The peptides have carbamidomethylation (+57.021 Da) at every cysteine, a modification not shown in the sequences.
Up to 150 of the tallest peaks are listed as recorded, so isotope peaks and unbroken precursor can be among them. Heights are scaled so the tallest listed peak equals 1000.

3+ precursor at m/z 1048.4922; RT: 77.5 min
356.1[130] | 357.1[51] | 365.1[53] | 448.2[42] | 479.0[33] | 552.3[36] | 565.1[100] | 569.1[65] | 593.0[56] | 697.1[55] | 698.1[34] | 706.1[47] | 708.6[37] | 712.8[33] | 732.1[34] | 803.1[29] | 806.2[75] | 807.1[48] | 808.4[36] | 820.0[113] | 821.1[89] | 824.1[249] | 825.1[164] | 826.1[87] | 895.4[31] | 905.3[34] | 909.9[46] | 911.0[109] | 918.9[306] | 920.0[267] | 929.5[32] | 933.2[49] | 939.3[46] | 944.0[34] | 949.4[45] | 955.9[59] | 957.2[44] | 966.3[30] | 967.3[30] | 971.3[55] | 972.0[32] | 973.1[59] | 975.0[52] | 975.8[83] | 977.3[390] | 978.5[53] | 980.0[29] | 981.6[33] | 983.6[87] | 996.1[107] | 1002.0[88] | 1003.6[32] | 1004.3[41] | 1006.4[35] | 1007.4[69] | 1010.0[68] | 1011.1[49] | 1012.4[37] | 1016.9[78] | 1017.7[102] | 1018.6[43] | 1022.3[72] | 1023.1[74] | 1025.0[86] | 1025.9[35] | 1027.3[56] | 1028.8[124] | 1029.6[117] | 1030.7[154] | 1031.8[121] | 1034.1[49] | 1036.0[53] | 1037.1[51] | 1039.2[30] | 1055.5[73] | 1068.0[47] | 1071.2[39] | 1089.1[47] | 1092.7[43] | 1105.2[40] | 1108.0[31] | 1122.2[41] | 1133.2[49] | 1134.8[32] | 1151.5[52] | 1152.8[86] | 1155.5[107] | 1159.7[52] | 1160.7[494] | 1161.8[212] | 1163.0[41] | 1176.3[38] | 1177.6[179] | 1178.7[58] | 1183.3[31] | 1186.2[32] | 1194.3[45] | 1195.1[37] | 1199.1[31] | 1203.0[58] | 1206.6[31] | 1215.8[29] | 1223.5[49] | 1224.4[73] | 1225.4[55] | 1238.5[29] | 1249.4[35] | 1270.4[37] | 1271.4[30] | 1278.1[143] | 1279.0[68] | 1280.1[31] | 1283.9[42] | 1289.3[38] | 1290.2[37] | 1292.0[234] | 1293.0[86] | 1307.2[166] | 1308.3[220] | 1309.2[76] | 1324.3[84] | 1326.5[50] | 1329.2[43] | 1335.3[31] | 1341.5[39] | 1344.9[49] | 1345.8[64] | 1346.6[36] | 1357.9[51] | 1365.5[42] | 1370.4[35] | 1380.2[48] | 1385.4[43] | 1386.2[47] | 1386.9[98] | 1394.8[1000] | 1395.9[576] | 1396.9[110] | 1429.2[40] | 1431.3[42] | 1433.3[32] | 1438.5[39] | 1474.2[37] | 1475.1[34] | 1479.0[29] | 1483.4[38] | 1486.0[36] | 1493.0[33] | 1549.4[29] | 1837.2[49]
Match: APIGVGDTIPDGTLPYFDENDQMQNVSIH 0.90
Modified residues: none
Precursor mass error: -0.2 ppm
Precursor neutral mass: 3142.455 Da
Cleavage: one end was not made by the enzyme
Order taken from the database: A1-I9, P10-T13, P15-N20, D21-M23, N25-V26, S27-H29
Peaks accounted for: y5 at 569.1, y6 +Q at 697.1, y9 +DQM at 1071.2, y15^2 at 918.9, y16^2 +L at 975.8, y20^2 at 1160.7, b9 at 824.1, b13 at 1194.3, b14 +L at 1307.2, b26^2 at 1394.8, y3 or b8^2 at 356.1, b9 iso1 at 825.1, b13 iso1 at 1195.1

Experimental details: The enzyme used for digestion was trypsin. Note that fragmentation was by CID. Fragment m/z values are accurate only to about 0.5.